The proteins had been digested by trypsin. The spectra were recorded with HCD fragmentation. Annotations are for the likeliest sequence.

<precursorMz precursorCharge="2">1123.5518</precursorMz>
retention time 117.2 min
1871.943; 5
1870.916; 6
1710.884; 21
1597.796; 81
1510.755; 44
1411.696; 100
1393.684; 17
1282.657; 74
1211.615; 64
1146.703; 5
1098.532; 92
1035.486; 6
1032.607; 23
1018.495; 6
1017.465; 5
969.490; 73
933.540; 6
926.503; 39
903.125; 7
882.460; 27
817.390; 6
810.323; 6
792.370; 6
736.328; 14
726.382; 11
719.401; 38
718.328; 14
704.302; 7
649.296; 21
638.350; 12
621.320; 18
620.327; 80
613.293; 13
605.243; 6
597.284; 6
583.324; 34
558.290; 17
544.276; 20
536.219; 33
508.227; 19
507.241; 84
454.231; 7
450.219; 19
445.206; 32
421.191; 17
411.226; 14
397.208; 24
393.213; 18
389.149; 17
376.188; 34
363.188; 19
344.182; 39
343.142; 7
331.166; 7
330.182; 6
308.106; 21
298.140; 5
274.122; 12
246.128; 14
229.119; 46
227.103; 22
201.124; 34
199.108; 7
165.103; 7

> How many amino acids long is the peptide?
20 amino acid residues.

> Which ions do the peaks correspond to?
ion	m/z
y3	363.188
y4	450.219
y5	507.241
y6	620.327
y7	719.401
y8	882.460
y9	969.490
y10	1098.532
y11	1211.615
y12	1282.657
y13	1411.696
y14	1510.755
y15	1597.796
y16	1710.884
y17	1870.916
b2	229.119
b3	376.188
b4	536.219
b5	649.296
b6	736.328
b9	1035.486
y13-H2O	1393.684
b6-H2O	718.328
b7-H2O	817.390
b9-H2O	1017.465
a2	201.124
internal-C(cam)L-CO	246.128
internal-C(cam)L	274.122
internal-FC(cam)	308.106
internal-LFC(cam)	421.191

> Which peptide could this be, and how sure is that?
DLFC(cam)LSVEAIESYVLGSSEK
Estimated probability: 0.99

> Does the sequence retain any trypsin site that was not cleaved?
No site was missed.

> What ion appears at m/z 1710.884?
What appears at m/z 1710.884 is y16, namely the last 16 residues (LSVEAIESYVLGSSEK), charge 1+.

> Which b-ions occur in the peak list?
b2, b3, b4, b5, b6 and b9.